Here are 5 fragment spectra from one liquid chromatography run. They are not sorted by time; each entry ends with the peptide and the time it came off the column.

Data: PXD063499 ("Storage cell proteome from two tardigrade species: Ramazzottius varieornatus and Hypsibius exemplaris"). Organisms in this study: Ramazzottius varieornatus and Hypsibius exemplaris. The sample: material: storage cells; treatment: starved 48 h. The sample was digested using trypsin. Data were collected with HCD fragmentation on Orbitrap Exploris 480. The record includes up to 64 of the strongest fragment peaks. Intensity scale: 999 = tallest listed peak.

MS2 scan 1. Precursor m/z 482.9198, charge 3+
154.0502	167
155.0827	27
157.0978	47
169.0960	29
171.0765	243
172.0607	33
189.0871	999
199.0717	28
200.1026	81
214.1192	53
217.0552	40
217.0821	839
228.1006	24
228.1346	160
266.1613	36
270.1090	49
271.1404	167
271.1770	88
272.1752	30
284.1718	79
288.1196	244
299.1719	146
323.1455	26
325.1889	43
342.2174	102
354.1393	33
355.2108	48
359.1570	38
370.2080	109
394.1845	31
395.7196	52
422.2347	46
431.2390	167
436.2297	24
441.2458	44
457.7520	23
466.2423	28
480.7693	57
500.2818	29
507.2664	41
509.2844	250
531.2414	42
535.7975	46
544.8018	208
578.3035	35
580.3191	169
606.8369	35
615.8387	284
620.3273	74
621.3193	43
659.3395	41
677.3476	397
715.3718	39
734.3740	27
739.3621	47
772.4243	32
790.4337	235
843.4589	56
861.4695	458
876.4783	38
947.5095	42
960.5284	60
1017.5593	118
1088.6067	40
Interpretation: SEAAAGVALGHQAHK
Estimated confidence: secure, 99%
Marked peaks:
157.0978  internal-GV
189.0871  a2
199.0717  b2-H2O
200.1026  internal-QA
214.1192  internal-AAA
217.0821  b2
228.1346  internal-AGV
266.1613  y2-H2O
270.1090  b3-H2O
271.1404  internal-AAAG
284.1718  y2
288.1196  b3
299.1719  internal-AAGV
323.1455  internal-GHQ
355.2108  y3
359.1570  b4
394.1845  internal-GHQA
395.7196  y7^2
431.2390  y8^2
436.2297  internal-LGHQ
466.2423  y4-NH3
480.7693  y9^2
509.2844  y10^2
544.8018  y11^2
580.3191  y12^2
615.8387  y13^2
620.3273  y5
677.3476  y6
790.4337  y7
861.4695  y8
960.5284  y9
1017.5593  y10
1088.6067  y11
Recorded at 22.9 min

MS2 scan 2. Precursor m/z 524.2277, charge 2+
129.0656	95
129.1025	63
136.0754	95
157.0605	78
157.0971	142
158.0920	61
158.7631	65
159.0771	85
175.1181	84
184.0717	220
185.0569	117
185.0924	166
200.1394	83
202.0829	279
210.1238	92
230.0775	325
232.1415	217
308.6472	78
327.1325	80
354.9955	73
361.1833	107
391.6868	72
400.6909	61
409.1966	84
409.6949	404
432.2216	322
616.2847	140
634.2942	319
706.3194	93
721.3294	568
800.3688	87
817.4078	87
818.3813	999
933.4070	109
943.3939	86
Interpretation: NDPSW[Oxidation]AEGR
Estimated confidence: probable, 90%
Marked peaks:
157.0971  internal-PS-CO
158.0920  y1-NH3
175.1181  y1
185.0924  internal-PS
202.0829  a2
230.0775  b2
232.1415  y2
308.6472  y5-H2O^2
327.1325  b3
361.1833  y3
400.6909  y7-H2O^2
409.6949  y7^2
432.2216  y4
616.2847  y5-H2O
634.2942  y5
721.3294  y6
800.3688  y7-H2O
818.3813  y7
933.4070  y8
Recorded at 31.6 min

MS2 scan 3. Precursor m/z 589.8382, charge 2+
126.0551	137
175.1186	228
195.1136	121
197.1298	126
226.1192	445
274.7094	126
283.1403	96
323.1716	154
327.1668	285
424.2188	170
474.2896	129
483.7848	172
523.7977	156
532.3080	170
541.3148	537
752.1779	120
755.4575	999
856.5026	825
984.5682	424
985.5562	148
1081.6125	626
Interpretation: PPQTPALWIR
Estimated confidence: secure, 99%
Marked peaks:
175.1186  y1
195.1136  b2
226.1192  internal-PQ
323.1716  b3
327.1668  internal-PQT
424.2188  b4
474.2896  y3
483.7848  y8-H2O^2
532.3080  y9-H2O^2
541.3148  y9^2
755.4575  y6
856.5026  y7
984.5682  y8
1081.6125  y9
Recorded at 91.9 min

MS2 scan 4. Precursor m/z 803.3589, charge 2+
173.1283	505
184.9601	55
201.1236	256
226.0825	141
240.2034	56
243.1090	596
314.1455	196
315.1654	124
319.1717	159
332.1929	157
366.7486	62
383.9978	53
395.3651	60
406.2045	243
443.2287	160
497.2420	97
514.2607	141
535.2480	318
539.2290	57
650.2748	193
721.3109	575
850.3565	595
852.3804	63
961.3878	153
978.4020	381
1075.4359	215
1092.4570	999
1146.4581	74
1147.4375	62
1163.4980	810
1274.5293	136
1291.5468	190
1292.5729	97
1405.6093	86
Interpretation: SLNQANQEADESGSR
Estimated confidence: secure, 99%
Marked peaks:
173.1283  a2
201.1236  b2
243.1090  internal-NQ
314.1455  internal-NQA
315.1654  b3
319.1717  y3
406.2045  y4
443.2287  b4
497.2420  b5-NH3
514.2607  b5
535.2480  y5
650.2748  y6
721.3109  y7
850.3565  y8
961.3878  y9-NH3
978.4020  y9
1075.4359  y10-NH3
1092.4570  y10
1146.4581  y11-NH3
1163.4980  y11
1274.5293  y12-NH3
1291.5468  y12
1405.6093  y13
Recorded at 26.2 min

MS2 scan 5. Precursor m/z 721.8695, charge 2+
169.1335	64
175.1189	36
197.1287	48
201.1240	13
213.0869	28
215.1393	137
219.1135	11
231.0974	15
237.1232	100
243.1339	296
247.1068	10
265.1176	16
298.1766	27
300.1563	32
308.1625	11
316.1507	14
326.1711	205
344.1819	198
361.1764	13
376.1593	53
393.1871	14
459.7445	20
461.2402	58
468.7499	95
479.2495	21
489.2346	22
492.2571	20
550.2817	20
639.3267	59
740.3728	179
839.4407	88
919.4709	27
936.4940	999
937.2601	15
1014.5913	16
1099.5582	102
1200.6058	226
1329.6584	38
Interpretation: IETYPVTFVW[Dioxidation]R
Estimated confidence: probable, 90%
Marked peaks:
169.1335  internal-PV-CO
175.1189  y1
197.1287  internal-PV
201.1240  internal-VT
213.0869  internal-ET-H2O
215.1393  a2
231.0974  internal-ET
237.1232  internal-TY-CO
243.1339  b2
247.1068  internal-TY-H2O
265.1176  internal-TY
298.1766  internal-PVT
326.1711  b3-H2O
344.1819  b3
376.1593  y2-NH3
393.1871  y2
459.7445  y7-H2O^2
461.2402  internal-TYPV
468.7499  y7^2
489.2346  b4-H2O
492.2571  y3
550.2817  y8^2
639.3267  y4
740.3728  y5
839.4407  y6
919.4709  y7-NH3
936.4940  y7
1099.5582  y8
1200.6058  y9
1329.6584  y10
Recorded at 97.4 min